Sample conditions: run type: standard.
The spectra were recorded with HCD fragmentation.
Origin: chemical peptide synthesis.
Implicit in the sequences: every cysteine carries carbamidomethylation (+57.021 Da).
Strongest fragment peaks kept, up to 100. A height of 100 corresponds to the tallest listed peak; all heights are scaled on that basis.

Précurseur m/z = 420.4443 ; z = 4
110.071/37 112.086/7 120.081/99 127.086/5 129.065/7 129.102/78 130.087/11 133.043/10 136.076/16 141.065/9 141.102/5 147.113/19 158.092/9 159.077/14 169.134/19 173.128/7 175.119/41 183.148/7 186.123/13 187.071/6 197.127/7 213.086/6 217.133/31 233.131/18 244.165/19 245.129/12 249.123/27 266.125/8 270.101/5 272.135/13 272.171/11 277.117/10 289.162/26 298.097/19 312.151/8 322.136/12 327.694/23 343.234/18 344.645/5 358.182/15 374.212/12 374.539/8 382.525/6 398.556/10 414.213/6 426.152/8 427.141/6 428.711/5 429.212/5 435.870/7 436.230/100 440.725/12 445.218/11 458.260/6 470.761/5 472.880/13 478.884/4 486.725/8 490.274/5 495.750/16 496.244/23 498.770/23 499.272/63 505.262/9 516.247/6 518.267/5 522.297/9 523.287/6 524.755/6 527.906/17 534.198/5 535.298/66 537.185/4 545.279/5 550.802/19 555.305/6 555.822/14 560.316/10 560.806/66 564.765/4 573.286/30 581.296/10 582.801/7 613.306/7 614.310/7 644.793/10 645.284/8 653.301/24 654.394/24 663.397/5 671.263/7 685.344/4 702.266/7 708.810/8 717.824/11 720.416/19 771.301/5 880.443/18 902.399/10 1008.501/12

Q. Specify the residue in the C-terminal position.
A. Arginine, symbol R.

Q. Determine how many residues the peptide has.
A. It contains 13 residues.

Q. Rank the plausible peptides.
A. {"PFECHQCGKVFNR": 0.99}

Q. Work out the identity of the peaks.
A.
mz,ion
175.119,y1
289.162,y2
436.230,y3
535.298,y4
663.397,y5
720.416,y6
880.443,y7
440.725,y7^2+
1008.501,y8
573.286,y9^2+
382.525,y9^3+
653.301,y10^2+
435.870,y10^3+
717.824,y11^2+
478.884,y11^3+
527.906,y12^3+
245.129,b2
534.198,b4
671.263,b5
158.092,y1-NH3
272.135,y2-NH3
518.267,y4-NH3
496.244,y8-NH3^2+
644.793,y10-NH3^2+
708.810,y11-H2O^2+
217.133,a2
186.123,internal-GK
249.123,internal-FE-CO
266.125,internal-HQ
270.101,internal-CH-CO
277.117,internal-FE
298.097,internal-CH
427.141,internal-ECH
110.071,H immonium
112.086,R-NH3 immonium
120.081,F immonium
133.043,C(cam) immonium

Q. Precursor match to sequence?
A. Using the theoretical m/z of 420.4449, one obtains an error of -1.4 ppm.

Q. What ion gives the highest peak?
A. Peak at m/z 436.230, assigned y3: the last 3 residues (FNR), charge 1+.

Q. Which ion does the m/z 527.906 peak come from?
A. Assignment for m/z 527.906: y12^3+, i.e. the last 12 residues (FECHQCGKVFNR), charge 3+.